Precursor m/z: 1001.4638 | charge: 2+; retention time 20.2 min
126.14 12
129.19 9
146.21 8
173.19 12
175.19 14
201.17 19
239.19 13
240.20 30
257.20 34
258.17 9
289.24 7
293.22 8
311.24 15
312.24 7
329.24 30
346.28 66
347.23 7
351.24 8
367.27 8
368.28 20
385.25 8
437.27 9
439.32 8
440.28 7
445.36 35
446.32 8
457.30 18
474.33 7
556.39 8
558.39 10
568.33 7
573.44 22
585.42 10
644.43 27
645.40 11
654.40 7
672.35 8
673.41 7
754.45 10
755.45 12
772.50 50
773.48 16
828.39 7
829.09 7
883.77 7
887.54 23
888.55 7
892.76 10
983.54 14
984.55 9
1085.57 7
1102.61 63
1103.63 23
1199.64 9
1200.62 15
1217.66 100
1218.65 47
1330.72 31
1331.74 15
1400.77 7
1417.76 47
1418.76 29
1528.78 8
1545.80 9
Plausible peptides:
#1 AEQQQSIDTNDQAQVGNR, 99%
PTMs: none; Calculated monoisotopic mass: 2000.9148 Da; Precursor error: -0.9 ppm; Intensity explained: 76%; Bonds covered: 15 of 17; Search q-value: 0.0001; Protein match: Uncharacterized protein (A0A913X1R2); Taxon: Exaiptasia diaphana; Observed mass: 2000.913 Da; Stretches of unproven order: A1-E2, T9-N10
Assigned peaks: y11 1217.66; y3 346.28; y10 1102.61; y7 772.50; y11 M+1 1218.65; y13 1417.76; y4 445.36; y12 1330.72; b3 329.24; y13 M+1 1418.76; y6 644.43; y8 887.54; y10 M+1 1103.63; y5 573.44; b2 201.17; b4 457.30; b3-H2O 311.24; y11-NH3 1200.62; y12 M+1 1331.74; b9-H2O or y9-H2O 983.54; y1 175.19; y7-NH3 755.45; a2 173.19; y6 M+1 645.40; b5 585.42; y7-H2O 754.45; y11-H2O 1199.64; y14 1545.80; y14-NH3 1528.78; y5-NH3 556.39; y4 M+1 446.32; b6 672.35; b4-H2O 439.32; b5-NH3 568.33; y8 M+1 888.55; b6-H2O 654.40; y13-NH3 1400.77; y2 289.24; y10-NH3 1085.57; y15-H2O 2+ 828.39

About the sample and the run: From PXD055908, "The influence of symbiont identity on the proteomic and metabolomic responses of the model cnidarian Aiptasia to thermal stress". Material from Exaiptasia diaphana was analysed. Recorded for this sample: material: host tissue fraction (symbionts removed). The protease used was trypsin. Peptides were fragmented with HCD and the spectra were recorded on Orbitrap Fusion Lumos. MS2 resolution: low (0.5 m/z tolerance).